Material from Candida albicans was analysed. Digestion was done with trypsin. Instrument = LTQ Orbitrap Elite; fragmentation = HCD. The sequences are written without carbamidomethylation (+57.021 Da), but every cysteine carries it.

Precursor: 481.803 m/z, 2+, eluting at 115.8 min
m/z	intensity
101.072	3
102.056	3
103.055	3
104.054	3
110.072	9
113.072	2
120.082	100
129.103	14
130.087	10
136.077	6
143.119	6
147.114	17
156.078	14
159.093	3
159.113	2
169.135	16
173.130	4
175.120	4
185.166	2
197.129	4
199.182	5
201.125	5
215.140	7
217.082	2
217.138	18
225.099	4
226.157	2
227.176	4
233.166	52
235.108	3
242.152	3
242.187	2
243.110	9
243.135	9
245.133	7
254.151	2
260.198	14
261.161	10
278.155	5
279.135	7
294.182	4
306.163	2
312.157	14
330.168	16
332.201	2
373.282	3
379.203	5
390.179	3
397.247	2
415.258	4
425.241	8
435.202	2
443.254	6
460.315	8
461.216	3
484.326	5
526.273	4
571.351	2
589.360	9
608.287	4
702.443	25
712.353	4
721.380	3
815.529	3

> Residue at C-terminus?
K, lysine.

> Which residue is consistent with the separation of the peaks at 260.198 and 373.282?
Observed 113.084, residue mass 113.084, matched to leucine or isoleucine (L/I).

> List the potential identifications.
FIIESILK
Estimated probability: 0.99

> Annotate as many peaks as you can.
imm(E) 102.06 | imm(F) 120.08 | y1-H2O 129.10 | y1-NH3 130.09 | y1 147.11 | SI-CO internal 173.13 | II-CO internal 199.18 | SI internal 201.13 | IE-CO internal 215.14 | ES internal 217.08 | II internal 227.18 | a2 233.17 | y2-H2O 242.19 | IE internal 243.14 | y2 260.20 | b2 261.16 | IES-H2O internal 312.16 | IES internal 330.17 | y3 373.28 | IIES internal 443.25 | y4 460.32 | y5-H2O 571.35 | y5 589.36 | y6 702.44 | y7 815.53